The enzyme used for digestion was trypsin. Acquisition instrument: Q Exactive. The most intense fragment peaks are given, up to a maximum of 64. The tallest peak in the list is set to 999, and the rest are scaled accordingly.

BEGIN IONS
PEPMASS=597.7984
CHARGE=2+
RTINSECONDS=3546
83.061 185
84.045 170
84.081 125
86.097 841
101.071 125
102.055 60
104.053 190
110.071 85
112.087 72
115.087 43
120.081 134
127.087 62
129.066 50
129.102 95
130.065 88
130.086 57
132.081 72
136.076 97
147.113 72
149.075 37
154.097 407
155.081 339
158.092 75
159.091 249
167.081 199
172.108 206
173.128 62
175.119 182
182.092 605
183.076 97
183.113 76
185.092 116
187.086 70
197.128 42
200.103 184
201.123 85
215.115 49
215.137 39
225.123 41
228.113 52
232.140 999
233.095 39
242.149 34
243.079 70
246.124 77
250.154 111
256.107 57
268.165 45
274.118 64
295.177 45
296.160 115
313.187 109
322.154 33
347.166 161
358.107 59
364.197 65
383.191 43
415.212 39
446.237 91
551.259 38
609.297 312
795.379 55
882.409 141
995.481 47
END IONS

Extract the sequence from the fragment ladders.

At charge 2+, a precursor m/z of 597.7984 gives a neutral mass of 1193.582 Da.

From the C-terminus, the y series, with water plus one proton (19.018) as its origin:
y1 175.119: +156.101 = R
y2 232.140: +57.021 = G
y3 347.166: +115.026 = D
y4 446.237: +99.071 = V
y5 609.297: +163.060 = Y
y6 795.379: +186.082 = W
y7 882.409: +87.030 = S
y8 995.481: +113.072 = L/I
MH+ - last y ion: 199.11 = possibly A + Q

b series, reading in from the N-terminus, initial value a proton (1.007):
b2 200.103: +199.096 = possibly A + Q
b3 313.187: +113.084 = L/I

From these steps alone: <199.096>LSWYVDGR. Read L as L or I.

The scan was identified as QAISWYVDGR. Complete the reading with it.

QA accounts for the 199.096 gap (calc. 199.096).
The whole peptide comes to 1193.583 Da, against 1193.582 measured.

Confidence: 0.99
Marked peaks:
84.05	Q-NH3 immonium
86.10	L/I immonium
101.07	a1
112.09	R-NH3 immonium
136.08	Y immonium
158.09	y1-NH3
159.09	W immonium
172.11	a2
173.13	IS-CO internal
175.12	y1
182.09	b2-H2O
183.08	b2-NH3
183.11	IS-H2O internal
200.10	b2
201.12	IS internal
215.12	y2-NH3
232.14	y2
246.12	SW-CO internal
256.11	SW-H2O internal
274.12	SW internal
295.18	b3-H2O
296.16	b3-NH3
313.19	b3
347.17	y3
383.19	b4-NH3
446.24	y4
609.30	y5
795.38	y6
882.41	y7
995.48	y8